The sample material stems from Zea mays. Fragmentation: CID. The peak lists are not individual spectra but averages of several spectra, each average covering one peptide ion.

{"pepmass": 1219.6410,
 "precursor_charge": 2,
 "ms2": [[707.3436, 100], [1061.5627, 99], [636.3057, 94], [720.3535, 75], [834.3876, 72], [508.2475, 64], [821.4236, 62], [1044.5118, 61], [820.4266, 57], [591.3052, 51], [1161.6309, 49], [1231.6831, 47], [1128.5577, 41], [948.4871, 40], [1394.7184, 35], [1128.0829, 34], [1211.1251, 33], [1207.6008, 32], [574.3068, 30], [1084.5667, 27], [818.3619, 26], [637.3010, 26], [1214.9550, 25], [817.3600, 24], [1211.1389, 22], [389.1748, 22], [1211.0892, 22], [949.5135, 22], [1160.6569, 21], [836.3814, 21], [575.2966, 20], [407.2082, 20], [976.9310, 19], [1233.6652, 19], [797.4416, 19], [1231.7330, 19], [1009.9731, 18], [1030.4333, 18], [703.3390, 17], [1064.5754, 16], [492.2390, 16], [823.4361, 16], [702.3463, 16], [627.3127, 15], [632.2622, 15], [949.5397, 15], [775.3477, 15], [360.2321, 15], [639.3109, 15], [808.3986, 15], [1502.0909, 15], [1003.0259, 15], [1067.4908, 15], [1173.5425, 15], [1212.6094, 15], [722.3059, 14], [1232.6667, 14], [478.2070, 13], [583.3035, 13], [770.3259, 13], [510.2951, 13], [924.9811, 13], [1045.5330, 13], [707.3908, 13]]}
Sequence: LASYGVENPIYAVLQLAQTTMR (99%)
Modified residues: none | Formula: C109H176N28O33S | Matched intensity: 56% | Backbone bonds with an ion: 14 of 21
Peak labels: 407.21 (y3) | 508.25 (y4) | 636.31 (y5) | 707.34 (y6) | 820.43 (y7) | 948.49 (y8) | 1061.56 (y9) | 1160.66 (y10) | 1231.68 (y11) | 1394.72 (y12) | 492.24 (b5) | 591.31 (b6) | 720.35 (b7) | 834.39 (b8) | 1044.51 (b10) | 1207.60 (b11) | 702.35 (b7-H2O) | 817.36 (b8-NH3) | 1211.13 (parent-NH3^2+) | 637.30 (y5 iso1) | 818.36 (b8-NH3 iso1) | 1232.67 (y11 iso1) | 1233.67 (y11 iso2)